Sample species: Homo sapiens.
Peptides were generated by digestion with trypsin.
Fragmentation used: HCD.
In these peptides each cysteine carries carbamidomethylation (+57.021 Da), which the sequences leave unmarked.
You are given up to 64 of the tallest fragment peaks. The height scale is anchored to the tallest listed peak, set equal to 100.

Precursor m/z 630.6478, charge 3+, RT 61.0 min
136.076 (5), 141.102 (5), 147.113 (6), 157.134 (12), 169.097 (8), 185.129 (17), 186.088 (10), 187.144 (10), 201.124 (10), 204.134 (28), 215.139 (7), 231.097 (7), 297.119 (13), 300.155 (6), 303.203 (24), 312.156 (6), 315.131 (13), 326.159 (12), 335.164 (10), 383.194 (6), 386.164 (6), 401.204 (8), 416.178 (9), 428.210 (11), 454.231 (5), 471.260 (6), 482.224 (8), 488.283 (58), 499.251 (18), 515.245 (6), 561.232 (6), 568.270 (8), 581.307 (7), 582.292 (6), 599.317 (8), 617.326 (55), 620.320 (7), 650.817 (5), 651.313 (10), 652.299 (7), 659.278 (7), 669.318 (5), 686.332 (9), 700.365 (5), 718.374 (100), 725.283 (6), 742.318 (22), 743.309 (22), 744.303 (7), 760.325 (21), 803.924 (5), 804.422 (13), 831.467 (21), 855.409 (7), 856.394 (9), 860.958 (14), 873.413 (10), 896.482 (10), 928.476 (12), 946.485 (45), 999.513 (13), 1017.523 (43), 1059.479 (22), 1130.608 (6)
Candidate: LAENACTLADLTEGQVGK
Conf.: 0.99
Modified residues: only the fixed ones
Formula: C78H132N22O30S
Theoretical neutral mass: 1888.9200 Da
Intensity explained: 75%
Backbone bonds with an ion: 14 of 17
Protein: DNA-directed RNA polymerase III subunit RPC4 (POLR3D, P05423)
Protein positions: 311-328
Organism: Homo sapiens
Residues the ladder does not order: L1-A2, E3-N4, G14-Q15
Peak annotations: 147.113 (y1); 204.134 (y2); 303.203 (y3); 488.283 (y5); 617.326 (y6); 718.374 (y7); 946.485 (y9); 1017.523 (y10); 1130.608 (y11); 185.129 (b2); 428.210 (b4); 499.251 (b5); 659.278 (b6); 760.325 (b7); 873.413 (b8); 1059.479 (b10); 471.260 (y5-NH3); 599.317 (y6-H2O); 700.365 (y7-H2O); 928.476 (y9-H2O); 999.513 (y10-H2O); 482.224 (b5-NH3); 742.318 (b7-H2O); 743.309 (b7-NH3); 855.409 (b8-H2O); 856.394 (b8-NH3); 157.134 (a2); 186.088 (NA internal); 187.144 (TL-CO internal); 215.139 (TL internal); 231.097 (TE internal); 297.119 (AEN-H2O internal); 300.155 (LAD internal); 315.131 (AEN internal); 401.204 (TLAD internal); 416.178 (TEGQ internal)